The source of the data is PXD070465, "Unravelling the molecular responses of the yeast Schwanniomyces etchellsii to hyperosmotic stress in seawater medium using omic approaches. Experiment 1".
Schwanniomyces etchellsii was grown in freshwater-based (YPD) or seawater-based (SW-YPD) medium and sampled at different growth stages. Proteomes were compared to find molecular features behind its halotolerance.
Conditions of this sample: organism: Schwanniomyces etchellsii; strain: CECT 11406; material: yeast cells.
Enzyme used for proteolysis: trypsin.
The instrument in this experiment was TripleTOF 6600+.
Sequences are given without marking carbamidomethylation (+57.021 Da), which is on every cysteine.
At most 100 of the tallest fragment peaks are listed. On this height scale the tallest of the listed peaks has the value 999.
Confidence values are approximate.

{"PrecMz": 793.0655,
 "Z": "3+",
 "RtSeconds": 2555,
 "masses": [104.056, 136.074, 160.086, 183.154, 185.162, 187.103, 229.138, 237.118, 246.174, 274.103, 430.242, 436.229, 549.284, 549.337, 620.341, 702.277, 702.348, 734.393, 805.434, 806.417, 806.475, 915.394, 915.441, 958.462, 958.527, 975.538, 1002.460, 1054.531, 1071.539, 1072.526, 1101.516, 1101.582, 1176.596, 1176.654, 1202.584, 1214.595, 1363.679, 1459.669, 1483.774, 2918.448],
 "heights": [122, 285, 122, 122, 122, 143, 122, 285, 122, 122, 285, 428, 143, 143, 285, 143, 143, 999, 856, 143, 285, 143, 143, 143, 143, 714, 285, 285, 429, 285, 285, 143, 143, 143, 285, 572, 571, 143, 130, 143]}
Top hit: TLTDIAGENVGMAEGIANAIFNR, good, 90%
PTMs: none
Theoretical neutral mass: 2376.1744 Da
Mass error: +0.1 ppm
Explained intensity: 46%
Residues the ladder does not order: T1-N9, A13-E14, A19-I20, F21-R23
Ions assigned:
436.229  y3
620.341  y5
734.393  y6
805.434  y7
915.441  b9
975.538  y9
1071.539  b11
1202.584  b12
1363.679  y13
1459.669  b15